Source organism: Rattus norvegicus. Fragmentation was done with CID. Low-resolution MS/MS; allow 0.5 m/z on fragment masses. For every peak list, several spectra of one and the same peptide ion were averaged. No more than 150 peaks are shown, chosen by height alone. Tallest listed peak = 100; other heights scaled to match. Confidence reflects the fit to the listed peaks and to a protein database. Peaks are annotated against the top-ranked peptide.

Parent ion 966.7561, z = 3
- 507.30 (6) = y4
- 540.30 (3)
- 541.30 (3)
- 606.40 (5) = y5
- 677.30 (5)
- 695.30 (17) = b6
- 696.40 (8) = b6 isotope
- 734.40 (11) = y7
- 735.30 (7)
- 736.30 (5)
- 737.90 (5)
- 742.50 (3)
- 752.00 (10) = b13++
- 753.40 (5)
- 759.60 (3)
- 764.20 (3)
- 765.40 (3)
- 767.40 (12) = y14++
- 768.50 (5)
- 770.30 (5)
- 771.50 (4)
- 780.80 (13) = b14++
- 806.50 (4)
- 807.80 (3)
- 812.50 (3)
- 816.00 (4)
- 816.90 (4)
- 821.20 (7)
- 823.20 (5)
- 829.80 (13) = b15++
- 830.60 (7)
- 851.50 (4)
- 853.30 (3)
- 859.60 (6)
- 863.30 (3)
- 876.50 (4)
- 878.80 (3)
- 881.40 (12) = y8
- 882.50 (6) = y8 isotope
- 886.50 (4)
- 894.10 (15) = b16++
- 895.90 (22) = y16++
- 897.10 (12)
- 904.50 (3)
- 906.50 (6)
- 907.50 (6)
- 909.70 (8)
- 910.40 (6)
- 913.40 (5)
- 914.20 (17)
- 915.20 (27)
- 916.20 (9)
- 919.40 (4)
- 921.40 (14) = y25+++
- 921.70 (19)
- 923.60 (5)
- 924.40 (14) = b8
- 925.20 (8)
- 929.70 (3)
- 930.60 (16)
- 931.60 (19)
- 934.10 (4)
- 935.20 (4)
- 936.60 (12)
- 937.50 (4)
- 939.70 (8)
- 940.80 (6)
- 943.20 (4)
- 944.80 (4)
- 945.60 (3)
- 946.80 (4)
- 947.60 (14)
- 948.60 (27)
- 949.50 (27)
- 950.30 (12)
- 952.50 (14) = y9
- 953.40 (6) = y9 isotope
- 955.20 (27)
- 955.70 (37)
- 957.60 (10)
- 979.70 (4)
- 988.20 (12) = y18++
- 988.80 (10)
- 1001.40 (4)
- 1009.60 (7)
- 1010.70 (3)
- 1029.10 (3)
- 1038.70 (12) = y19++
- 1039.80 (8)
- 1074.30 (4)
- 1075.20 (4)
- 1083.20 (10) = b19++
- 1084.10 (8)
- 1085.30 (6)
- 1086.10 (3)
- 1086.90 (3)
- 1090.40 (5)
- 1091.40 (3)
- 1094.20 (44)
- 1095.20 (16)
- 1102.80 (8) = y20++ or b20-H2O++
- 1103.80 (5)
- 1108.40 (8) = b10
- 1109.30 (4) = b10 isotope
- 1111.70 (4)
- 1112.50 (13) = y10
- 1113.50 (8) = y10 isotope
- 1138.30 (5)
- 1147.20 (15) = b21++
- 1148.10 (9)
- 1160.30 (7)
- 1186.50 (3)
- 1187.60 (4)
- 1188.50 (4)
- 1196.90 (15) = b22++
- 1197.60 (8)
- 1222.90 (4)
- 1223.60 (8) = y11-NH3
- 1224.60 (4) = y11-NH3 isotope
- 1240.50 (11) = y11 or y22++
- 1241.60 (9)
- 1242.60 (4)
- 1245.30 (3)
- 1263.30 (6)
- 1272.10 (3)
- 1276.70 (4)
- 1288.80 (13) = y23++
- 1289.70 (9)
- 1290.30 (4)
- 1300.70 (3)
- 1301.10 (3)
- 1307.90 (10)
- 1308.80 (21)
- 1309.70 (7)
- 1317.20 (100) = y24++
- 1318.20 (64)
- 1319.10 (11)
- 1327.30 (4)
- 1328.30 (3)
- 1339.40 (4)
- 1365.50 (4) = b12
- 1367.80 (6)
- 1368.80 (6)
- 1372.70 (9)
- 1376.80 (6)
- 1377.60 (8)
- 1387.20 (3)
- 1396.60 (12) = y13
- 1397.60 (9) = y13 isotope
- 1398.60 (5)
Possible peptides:
1. HQGPC(+57.02)DQTPSPC(+57.02)HGVQC(+57.02)AFGAVC(+57.02)TVK, probability 0.99
PTMs: carbamidomethylation on C5, carbamidomethylation on C12, carbamidomethylation on C17 and carbamidomethylation on C23; Molecular formula: C119H184N38O39S4; Calculated mass: 2897.2466 Da; Matched intensity: 34%; Protein match: Agrin (Agrn, P25304); Protein positions: 352-377; Order taken from the database: P4-D6, P9-S10, P11-C12, G20-A21, C23-K26